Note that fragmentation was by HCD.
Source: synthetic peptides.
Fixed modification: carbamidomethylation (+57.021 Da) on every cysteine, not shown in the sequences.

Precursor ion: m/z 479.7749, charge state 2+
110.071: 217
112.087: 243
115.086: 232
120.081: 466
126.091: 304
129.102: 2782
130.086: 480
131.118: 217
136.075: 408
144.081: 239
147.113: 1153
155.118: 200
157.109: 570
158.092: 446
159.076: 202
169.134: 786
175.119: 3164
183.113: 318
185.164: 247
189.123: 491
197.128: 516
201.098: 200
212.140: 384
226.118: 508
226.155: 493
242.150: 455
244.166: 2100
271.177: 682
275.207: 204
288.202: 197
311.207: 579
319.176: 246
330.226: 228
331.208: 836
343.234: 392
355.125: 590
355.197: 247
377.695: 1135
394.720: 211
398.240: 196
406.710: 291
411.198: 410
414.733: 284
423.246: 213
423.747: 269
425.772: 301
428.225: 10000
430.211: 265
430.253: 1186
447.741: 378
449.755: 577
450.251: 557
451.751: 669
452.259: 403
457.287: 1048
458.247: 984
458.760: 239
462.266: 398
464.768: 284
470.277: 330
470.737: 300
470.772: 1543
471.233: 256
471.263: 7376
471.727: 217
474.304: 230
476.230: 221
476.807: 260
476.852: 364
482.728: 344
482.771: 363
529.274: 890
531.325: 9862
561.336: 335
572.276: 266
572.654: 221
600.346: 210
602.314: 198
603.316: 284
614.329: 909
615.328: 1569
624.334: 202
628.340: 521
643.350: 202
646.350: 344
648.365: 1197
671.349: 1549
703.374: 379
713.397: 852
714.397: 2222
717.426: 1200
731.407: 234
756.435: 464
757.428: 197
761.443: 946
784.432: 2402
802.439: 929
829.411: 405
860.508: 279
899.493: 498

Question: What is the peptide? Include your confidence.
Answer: RVGDGSVLR (very high)

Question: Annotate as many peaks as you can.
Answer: immonium R-NH3 at 112.087, y1-H2O at 157.109, y1-NH3 at 158.092, y1 at 175.119, y2-NH3 at 271.177, y2 at 288.202, b4-NH3 at 411.198, b4 at 428.225, prec-H2O 2+ at 470.772, prec-NH3 2+ at 471.263, y4 at 474.304, y5 at 531.325, b6 at 572.276, y6-H2O at 628.340, a7 at 643.350, y6 at 646.350, b7 at 671.349, y7 at 703.374, a8 at 756.435, b8 at 784.432, y8 at 802.439

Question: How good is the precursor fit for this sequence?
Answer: m/z calculated: 479.7751. Resulting error: -0.3 ppm.

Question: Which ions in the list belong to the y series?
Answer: y1, y2, y4, y5, y6, y7 and y8.

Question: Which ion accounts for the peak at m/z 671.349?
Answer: The m/z 671.349 peak is b7, meaning the first 7 residues (RVGDGSV), charge 1+.

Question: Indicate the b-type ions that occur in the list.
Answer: b4, b6, b7 and b8.